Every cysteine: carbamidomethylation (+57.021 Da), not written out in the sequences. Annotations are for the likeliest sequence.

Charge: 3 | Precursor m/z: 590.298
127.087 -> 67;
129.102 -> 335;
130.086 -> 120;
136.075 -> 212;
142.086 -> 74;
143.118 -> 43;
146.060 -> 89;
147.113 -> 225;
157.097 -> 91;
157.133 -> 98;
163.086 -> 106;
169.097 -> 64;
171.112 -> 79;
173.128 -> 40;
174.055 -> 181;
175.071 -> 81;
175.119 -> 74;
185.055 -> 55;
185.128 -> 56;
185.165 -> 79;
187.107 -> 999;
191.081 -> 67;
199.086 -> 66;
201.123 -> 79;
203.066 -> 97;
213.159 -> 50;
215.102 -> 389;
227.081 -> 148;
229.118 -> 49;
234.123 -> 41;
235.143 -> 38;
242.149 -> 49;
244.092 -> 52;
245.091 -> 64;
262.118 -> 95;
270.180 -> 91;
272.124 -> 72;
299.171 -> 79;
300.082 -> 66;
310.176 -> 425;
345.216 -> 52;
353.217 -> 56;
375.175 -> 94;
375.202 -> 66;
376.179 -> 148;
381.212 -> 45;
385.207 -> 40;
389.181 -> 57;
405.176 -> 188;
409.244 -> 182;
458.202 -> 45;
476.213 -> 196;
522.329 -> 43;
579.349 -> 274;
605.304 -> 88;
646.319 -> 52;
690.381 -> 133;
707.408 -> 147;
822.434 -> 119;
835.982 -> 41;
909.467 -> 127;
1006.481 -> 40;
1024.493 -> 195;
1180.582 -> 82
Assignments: 147.113 y1 +K, 310.176 y2 +Y, 409.244 y3 +V, 522.329 y4 +L, 579.349 y5 +G, 707.408 y6 +Q, 822.434 y7 +D, 909.467 y8 +S, 1024.493 y9 +D, 1180.582 y11 +GV, 215.102 b2 +DV, 405.176 b3 +W(+3.99), 476.213 b4 +A, 646.319 b6 +IG, 129.102 y1-H2O, 130.086 y1-NH3, 690.381 y6-NH3, 1006.481 y9-H2O, 458.202 b4-H2O, 187.107 a2, 143.118 internal IG-CO, 157.097 internal GV, 157.133 internal AI-CO, 171.112 internal IG, 175.071 internal DS-CO, 185.055 internal DS-H2O, 185.128 internal AI, 185.165 internal LV-CO, 203.066 internal DS, 213.159 internal LV, 234.123 internal W(+3.99)A-CO, 242.149 internal AIG, 244.092 internal DQ, 262.118 internal W(+3.99)A, 270.180 internal IGV, 272.124 internal GVD, 299.171 internal QGL, 375.202 internal W(+3.99)AI, 385.207 internal IGVD, 136.075 imm. Y
Rank 1: DVW(+3.99)AIGVDSDQGLVYK (fairly high)
Modified residues: oxidation to kynurenine on W3 | Chemical formula: C79H121N19O27 | Bond coverage: 14 of 15 | Organism: Coprothermobacter proteolyticus | Residues the ladder does not order: D1-V2

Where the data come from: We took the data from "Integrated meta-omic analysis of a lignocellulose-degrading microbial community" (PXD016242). Recorded for this sample: organism: SEM1b microbial consortium (Ruminiclostridium thermocellum, Coprothermobacter proteolyticus, Methanothermobacter thermautotrophicus and others); material: cells from culture; medium: spruce cellulose medium; time: 13 h. Digested with trypsin. Fragmentation: HCD; instrument: Q Exactive.